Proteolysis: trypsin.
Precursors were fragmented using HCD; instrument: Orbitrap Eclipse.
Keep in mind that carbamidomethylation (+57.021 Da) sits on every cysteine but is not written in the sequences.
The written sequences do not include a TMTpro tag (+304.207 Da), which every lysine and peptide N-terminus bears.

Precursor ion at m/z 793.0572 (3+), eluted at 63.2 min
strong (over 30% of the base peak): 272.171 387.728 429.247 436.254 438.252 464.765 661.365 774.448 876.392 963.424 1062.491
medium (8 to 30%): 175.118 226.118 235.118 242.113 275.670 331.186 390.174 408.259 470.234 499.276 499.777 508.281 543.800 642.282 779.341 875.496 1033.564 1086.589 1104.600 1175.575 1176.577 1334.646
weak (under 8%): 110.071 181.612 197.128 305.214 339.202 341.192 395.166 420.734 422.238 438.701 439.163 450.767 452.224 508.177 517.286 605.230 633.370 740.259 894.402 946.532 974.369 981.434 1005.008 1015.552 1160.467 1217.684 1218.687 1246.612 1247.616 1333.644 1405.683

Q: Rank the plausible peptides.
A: MPQLTASAIVSPHGDES[+79.9663]PR (99%)

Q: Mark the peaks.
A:
110.071,immonium H
175.118,y1
226.118,internal PQ
235.118,internal PH
272.171,y2
305.214,whole tag
339.202,internal PQL
341.192,y3-98
390.174,y7-98^2
408.259,a1
436.254,b1
438.701,y8-98^2
470.234,y4-98
633.370,a3
642.282,y6-98
661.365,b3
740.259,y6
774.448,b4
779.341,y7-98
875.496,b5
876.392,y8-98
946.532,b6
963.424,y9-98
974.369,y8
1015.552,b7-18
1033.564,b7
1062.491,y10-98
1086.589,b8-18
1104.600,b8
1160.467,y10
1175.575,y11-98
1176.577,y11-98+i
1217.684,b9
1218.687,b9+i
1246.612,y12-98
1247.616,y12-98+i
1333.644,y13-98
1334.646,y13-98+i

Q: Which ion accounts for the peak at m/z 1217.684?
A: The m/z 1217.684 peak is b9, meaning the first 9 residues (MPQLTASAI), charge 1+.

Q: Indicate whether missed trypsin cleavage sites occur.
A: No missed sites.

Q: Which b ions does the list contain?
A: b1, b3, b4, b5, b6, b7, b8 and b9.

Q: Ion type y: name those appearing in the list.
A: y1, y2, y6, y8 and y10.